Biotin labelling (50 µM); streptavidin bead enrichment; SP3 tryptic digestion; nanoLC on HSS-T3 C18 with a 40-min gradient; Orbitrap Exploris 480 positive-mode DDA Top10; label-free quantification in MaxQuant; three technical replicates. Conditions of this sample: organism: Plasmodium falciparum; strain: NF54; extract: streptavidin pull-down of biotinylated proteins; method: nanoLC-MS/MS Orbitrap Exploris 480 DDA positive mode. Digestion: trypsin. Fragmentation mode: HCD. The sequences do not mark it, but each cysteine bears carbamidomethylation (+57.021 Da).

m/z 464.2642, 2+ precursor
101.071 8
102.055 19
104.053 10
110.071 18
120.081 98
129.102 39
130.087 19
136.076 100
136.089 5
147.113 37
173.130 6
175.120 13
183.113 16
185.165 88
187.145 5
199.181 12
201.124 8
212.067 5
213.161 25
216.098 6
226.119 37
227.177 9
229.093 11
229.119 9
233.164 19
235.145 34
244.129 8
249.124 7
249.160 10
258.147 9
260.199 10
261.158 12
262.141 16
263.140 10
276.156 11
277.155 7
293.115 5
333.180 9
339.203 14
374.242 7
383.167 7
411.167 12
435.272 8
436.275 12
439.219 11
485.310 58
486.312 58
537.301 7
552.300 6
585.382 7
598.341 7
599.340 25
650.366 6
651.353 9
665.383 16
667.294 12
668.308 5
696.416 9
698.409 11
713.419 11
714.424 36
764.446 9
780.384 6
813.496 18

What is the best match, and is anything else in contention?
YVLIYEK [confident, 99%]

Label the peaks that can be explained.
{"102.055": "imm(E)", "129.102": "y1-H2O", "130.087": "y1-NH3", "136.076": "imm(Y)", "147.113": "y1", "235.145": "a2", "258.147": "y2-H2O", "263.140": "b2", "276.156": "y2", "439.219": "y3", "552.300": "y4", "665.383": "y5", "764.446": "y6"}

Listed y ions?
y1, y2, y3, y4, y5 and y6.

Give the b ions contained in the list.
b2.

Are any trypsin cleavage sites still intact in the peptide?
No missed sites.

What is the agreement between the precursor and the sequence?
The expected m/z is 464.2629, making the error +2.7 ppm.